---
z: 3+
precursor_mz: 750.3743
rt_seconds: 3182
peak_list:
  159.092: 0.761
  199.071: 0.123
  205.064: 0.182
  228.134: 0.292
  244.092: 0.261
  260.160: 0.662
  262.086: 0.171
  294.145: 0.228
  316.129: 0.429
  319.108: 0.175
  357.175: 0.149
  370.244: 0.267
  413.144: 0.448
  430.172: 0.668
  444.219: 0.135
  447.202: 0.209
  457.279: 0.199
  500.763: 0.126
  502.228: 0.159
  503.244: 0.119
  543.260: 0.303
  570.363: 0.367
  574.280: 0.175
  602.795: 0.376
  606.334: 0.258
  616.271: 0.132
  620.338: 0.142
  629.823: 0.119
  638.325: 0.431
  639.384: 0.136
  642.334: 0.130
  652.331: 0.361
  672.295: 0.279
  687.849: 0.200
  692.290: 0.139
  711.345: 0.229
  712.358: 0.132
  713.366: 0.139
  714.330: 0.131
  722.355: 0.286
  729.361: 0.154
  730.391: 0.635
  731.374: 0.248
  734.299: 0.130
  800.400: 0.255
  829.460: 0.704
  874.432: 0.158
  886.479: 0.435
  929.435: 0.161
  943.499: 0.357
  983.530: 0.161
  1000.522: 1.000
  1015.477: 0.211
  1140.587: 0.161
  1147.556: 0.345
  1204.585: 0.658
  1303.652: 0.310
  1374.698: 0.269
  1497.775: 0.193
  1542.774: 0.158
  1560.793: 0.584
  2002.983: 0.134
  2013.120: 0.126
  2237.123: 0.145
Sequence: KGLASLC[+57.0215]VGGGM[+15.9949]GVASVWENLQ (0.99)
Calculated mass: 2248.0980 Da
Error: +1.4 ppm
Explained intensity: 73%
Cleavages seen: 16 of 21
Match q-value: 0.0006
Source protein: Acetyl-CoA acetyltransferase (HMP0721_1667, E6MHW2)
Location: 378-399
Neutral mass: 2248.101 Da
Order not fixed by the main ion series: K1-A4, E19-N20, L21-Q22
Fragment assignments: 159.092 is immonium W; 205.064 is GM[+15.9949] internal; 228.134 is NL internal; 244.092 is EN internal; 260.160 is y2; 262.086 is GGM[+15.9949] internal; 316.129 is WE internal; 319.108 is GGGM[+15.9949] internal; 357.175 is y3-NH3; 370.244 is b4; 430.172 is WEN internal; 457.279 is b5; 500.763 is b11++; 502.228 is SVWE internal; 503.244 is y4; 543.260 is WENL internal; 570.363 is b6; 574.280 is b12++; 602.795 is b13++; 652.331 is b14++; 672.295 is y5-NH3; 687.849 is b15++; 713.366 is b7-NH3; 722.355 is b16-H2O++; 730.391 is b7; 731.374 is b16++; 829.460 is b8; 886.479 is b9; 929.435 is y8-NH3; 943.499 is b10; 1000.522 is b11; 1140.587 is b13-CH4SO; 1147.556 is b12; 1204.585 is b13; 1303.652 is b14; 1374.698 is b15; 1542.774 is b17-H2O; 1560.793 is b17

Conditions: Organisms in this study: Anaerostipes caccae and Pseudoramibacter alactolyticus. Experimental condition: material: cells; time: mid-exponential phase. Proteolytic enzyme: trypsin. Instrument used: Q Exactive. Fragmentation used: HCD.